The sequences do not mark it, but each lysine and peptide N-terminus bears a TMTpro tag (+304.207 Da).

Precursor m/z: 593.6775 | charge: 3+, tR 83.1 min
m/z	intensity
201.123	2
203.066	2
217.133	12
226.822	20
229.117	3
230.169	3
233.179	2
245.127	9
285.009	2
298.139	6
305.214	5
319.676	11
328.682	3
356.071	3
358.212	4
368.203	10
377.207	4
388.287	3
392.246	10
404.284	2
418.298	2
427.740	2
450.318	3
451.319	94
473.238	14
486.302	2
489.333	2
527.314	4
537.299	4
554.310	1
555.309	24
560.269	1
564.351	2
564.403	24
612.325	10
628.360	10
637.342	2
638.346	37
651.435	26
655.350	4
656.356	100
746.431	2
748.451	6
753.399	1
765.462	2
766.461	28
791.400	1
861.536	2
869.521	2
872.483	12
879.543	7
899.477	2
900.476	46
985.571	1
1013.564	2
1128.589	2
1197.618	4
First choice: SYTPFLDSLK
Certainty: confident
Modified residues: only the fixed ones
Elemental formula: C71[13C]14H133N13[15N]4O23
Error: -0.3 ppm
Matched intensity: 82%
Bond coverage: 8 of 9
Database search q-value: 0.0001
Protein: Putative sulfatase (Bd2884, Q6MJ97)
Protein positions: 302-311
Species: Bdellovibrio bacteriovorus
Identified fragments: 451.319 (y1); 564.403 (y2); 651.435 (y3); 766.461 (y4); 879.543 (y5); 392.246 (b1); 555.309 (b2); 656.356 (b3); 900.476 (b5); 1013.564 (b6); 1128.589 (b7); 748.451 (y4-H2O); 861.536 (y5-H2O); 537.299 (b2-H2O); 638.346 (b3-H2O); 1197.618 (b8-H2O); 527.314 (a2); 628.360 (a3); 872.483 (a5); 985.571 (a6); 201.123 (internal SL); 203.066 (internal DS); 217.133 (internal PF-CO); 229.117 (internal LD); 245.127 (internal PF); 358.212 (internal PFL); 473.238 (internal PFLD); 560.269 (internal PFLDS); 305.214 (intact tag)

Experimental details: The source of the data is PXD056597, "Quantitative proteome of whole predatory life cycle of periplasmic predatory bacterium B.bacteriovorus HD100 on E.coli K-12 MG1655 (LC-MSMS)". Source species: Bdellovibrio bacteriovorus HD100. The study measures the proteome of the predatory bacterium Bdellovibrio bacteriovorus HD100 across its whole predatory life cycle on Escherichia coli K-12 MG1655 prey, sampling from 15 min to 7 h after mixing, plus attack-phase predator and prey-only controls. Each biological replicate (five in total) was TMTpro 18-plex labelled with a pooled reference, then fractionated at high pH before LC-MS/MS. Sample conditions: strain: HD100 and K-12 MG1655; material: cell pellet; genotype: wild type; medium: Ca/HEPES buffer. Cleaved with trypsin. Spectra were acquired on Orbitrap Fusion Lumos.